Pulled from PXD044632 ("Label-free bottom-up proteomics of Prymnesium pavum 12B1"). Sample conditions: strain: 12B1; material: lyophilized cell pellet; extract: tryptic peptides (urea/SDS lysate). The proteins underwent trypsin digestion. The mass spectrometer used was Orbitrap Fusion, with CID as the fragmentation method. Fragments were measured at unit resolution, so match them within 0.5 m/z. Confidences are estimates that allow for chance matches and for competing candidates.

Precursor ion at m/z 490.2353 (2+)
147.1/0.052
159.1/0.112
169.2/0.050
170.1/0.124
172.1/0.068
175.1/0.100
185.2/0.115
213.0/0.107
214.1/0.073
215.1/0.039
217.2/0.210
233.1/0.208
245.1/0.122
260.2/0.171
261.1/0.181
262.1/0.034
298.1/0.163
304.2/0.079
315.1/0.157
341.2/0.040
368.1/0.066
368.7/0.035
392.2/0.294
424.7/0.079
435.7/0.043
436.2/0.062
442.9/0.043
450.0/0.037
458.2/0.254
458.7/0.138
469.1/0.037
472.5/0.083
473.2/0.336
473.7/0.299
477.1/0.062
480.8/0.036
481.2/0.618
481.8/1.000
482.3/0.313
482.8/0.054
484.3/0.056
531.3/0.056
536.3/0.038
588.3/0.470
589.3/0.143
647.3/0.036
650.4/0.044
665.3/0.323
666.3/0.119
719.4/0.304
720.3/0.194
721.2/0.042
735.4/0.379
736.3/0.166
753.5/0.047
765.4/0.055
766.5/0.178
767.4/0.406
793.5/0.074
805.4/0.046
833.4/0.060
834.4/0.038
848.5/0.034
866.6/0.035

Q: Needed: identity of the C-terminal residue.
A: Arginine (R)

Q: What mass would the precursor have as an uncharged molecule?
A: A neutral mass of 978.456 Da follows from (m/z − 1.00728) × 2.

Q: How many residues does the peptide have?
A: Length: 8 residues.

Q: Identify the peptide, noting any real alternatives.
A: MLM[Oxidation]GNLER
Assignment confidence: 98%

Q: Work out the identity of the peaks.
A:
ion	m/z
parent-H2O^2	481.2
y5	588.3
y6	735.4
b3	392.2
a2	217.2
y6 M+1	736.3
y5 M+1	589.3
b2	245.1
y1	175.1
y7^2	424.7
y2	304.2
y4	531.3
b7	805.4
y7	848.5

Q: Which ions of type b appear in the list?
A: b2, b3 and b7.

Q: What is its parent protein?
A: GST N-terminal domain-containing protein (AB1Y20_001968, A0AB34J7R3), residues 125 to 132.

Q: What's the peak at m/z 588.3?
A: Assignment for m/z 588.3: y5, i.e. the last 5 residues (GNLER), charge 1+.